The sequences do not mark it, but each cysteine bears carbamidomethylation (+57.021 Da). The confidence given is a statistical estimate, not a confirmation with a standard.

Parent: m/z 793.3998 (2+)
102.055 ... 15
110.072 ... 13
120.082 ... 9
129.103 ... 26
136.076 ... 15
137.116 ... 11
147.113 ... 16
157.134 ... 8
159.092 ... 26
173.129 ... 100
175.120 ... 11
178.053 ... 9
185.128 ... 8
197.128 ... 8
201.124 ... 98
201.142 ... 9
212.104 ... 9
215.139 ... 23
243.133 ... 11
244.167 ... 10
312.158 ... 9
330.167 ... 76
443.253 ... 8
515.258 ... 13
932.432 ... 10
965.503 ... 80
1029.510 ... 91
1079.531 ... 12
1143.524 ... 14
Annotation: y1 +R(+10) (185.128) | y9 (1029.510) | y9^2 (515.258) | b2 +SL (201.124) | b3 +E (330.167) | b4 +L (443.253) | y9-64 (965.503) | b3-18 (312.158) | a2 (173.129) | int NP (212.104) | int LE-28 (215.139) | int LE (243.133) | Imm-E (102.055)
Call: SLELNPNNSTAM(ox)LR(+10)
Conf.: 90%
Modified residues: oxidation on M12 and a heavy SILAC label on R14
Molecular formula: C58[13C]6H110N16[15N]4O24S
Theoretical neutral mass: 1584.7805 Da
Precursor mass error: +2.8 ppm
Share of listed intensity explained: 72%
Source protein: Protein SGT1 homolog (SUGT1, Q9Y2Z0)
Neutral mass: 1584.785 Da
Residues whose order the peaks leave open: S1-L2, P6-L13

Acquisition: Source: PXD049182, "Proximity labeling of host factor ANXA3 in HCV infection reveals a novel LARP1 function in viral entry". The peptides come from proteins digested with trypsin. The measurements used Q Exactive as the mass spectrometer and HCD for fragmentation.